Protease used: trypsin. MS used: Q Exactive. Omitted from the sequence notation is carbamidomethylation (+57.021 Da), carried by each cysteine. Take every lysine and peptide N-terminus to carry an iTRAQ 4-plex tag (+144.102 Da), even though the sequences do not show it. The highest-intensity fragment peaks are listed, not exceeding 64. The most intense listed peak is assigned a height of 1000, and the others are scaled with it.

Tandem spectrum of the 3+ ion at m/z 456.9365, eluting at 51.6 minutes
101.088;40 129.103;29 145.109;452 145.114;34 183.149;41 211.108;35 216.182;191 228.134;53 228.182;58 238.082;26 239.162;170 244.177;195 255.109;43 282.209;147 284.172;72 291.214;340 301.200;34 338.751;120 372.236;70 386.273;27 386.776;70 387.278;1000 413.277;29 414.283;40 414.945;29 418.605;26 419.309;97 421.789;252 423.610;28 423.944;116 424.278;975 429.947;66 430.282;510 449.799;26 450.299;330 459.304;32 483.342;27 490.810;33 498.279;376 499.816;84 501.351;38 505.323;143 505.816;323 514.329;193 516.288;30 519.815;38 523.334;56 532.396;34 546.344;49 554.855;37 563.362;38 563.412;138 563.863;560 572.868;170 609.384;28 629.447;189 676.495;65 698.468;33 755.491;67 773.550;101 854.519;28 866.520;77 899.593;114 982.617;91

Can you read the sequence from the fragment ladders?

Precursor record: m/z 456.9365 | charge 3+ | neutral mass 1367.788 Da.

Reading from the C-terminal end, the y series starts at water plus a proton (19.018):
y1 291.214: +272.196 = K(+144.10)
y2 563.412: +272.198 = K(+144.10)
y3 676.495: +113.083 = L/I
y4 773.550: +97.055 = P
How far from the last y ion to MH+? 595.24 = a stretch that the mass alone does not identify

b series | from N-terminus | start H+ (1.007):
b1 244.177: +243.170 = V with the terminal +144.10
b2 372.236: +128.059 = Q

Across the two ladders, b 372.236 to the complement of y 773.550: 224.02 = a stretch that the mass alone does not identify

So far the sequence reads VQ{224.02}PLKK, with masses in place of the unread parts. L stands for leucine or isoleucine, which have the same mass.

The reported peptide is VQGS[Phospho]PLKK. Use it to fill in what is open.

GS[Phospho] weighs 224.020, for the gap of 224.02.
Its calculated mass is 1367.790 Da, and the precursor gives 1367.788.

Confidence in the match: high, 99%
Assignments: y4++ at 387.278 | precursor-H3PO4+++ at 424.278 | tag ion at 145.109 | b4-H3PO4 at 498.279 | y1 at 291.214 | y6-H3PO4++ at 450.299 | y5-H3PO4++ at 421.789 | b1 at 244.177 | y7-H3PO4++ at 514.329 | a1 at 216.182 | y2++ at 282.209 | y2 at 563.412 | y3++ at 338.751 | y6-H3PO4 at 899.593 | y4 at 773.550 | b2 at 372.236 | y3 at 676.495 | b7-H3PO4++ at 490.810 | int. PLK at 483.342